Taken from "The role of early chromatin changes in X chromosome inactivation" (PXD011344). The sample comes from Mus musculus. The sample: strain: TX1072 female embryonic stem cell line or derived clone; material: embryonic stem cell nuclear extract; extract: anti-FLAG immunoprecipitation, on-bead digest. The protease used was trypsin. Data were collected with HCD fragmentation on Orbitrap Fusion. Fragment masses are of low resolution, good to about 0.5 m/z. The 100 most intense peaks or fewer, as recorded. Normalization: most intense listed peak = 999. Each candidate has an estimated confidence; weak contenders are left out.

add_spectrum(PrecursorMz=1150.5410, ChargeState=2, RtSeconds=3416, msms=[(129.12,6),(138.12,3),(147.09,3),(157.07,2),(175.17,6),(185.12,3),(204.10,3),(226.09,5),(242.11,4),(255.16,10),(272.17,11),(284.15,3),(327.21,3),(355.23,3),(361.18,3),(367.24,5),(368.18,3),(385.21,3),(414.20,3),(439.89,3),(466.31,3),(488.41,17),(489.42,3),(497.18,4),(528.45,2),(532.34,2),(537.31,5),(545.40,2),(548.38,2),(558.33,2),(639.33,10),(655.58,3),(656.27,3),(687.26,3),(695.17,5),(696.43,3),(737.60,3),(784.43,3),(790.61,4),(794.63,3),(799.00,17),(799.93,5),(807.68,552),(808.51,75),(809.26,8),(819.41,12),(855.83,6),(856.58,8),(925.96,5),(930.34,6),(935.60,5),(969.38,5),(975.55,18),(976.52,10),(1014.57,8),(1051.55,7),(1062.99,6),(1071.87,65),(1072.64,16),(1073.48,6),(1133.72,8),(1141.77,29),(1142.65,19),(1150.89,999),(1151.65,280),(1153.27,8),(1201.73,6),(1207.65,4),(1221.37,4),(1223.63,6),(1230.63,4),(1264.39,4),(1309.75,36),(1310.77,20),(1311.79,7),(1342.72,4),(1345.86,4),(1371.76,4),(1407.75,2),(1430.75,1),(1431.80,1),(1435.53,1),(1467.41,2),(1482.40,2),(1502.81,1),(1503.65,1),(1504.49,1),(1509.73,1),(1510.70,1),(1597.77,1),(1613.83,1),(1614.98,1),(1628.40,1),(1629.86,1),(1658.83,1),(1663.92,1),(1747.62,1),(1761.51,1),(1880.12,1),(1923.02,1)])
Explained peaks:
ion	m/z
y14 2+	807.68
y7	819.41
y8	975.55
y8 isotope	976.52
prec-H2O 2+	1141.77
Candidate: (-17.03)-QSQSTGDPQGLQDRPSCFIPR [90%]
Elemental formula: C96H150N30O34S
Precursor error: +1.0 ppm
Share of listed intensity explained: 25%
Bonds covered: 3 of 20
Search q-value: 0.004
Organism: Mus musculus
Measured neutral mass: 2299.067 Da